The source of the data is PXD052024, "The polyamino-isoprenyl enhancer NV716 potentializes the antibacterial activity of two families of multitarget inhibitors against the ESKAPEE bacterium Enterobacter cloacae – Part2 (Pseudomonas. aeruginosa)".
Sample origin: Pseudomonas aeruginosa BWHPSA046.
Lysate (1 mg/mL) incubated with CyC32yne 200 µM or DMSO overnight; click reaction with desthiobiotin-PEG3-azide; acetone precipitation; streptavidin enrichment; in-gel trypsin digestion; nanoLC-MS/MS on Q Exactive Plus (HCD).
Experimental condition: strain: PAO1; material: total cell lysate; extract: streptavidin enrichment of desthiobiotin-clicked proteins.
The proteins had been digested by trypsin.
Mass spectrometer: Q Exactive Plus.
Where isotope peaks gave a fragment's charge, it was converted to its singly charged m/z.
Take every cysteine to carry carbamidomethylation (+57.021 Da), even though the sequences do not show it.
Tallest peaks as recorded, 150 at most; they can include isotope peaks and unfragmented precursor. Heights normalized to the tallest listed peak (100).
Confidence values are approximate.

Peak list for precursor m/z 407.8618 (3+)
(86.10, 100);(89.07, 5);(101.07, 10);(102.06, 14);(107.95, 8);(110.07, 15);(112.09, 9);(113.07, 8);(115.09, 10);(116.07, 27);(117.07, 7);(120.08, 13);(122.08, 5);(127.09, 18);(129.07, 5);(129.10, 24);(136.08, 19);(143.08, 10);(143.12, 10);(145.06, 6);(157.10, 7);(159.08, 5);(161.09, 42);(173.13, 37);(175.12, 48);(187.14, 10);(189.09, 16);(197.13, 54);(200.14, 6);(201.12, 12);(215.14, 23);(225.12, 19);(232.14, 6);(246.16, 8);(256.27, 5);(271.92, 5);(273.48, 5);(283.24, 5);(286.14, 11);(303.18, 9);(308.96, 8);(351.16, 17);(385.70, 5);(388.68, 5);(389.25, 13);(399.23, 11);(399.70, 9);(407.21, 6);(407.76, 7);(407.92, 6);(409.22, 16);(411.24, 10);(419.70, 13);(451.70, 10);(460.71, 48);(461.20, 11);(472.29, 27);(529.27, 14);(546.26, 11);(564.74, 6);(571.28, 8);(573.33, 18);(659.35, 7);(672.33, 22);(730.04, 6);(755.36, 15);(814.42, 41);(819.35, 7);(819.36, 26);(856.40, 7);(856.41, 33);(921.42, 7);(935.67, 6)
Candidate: TSLTM[Oxidation]TCHVR
Estimated probability: 99%
Elemental formula: C48H84N16O17S2; Matched intensity: 37%; Bonds covered: 7 of 9; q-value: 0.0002
Annotation:
* 175.12 = y(1)
* 411.24 = y(3)
* 571.28 = y(4)
* 286.14 = y(4)^2+
* 672.33 = y(5)
* 819.36 = y(6)
* 460.71 = y(7)^2+
* 189.09 = b(2)
* 755.36 = y(6)-64
* 856.41 = y(7)-64
* 451.70 = y(7)-18^2+
* 161.09 = a(2)
* 86.10 = immonium L/I
* 110.07 = immonium H
* 112.09 = immonium R-17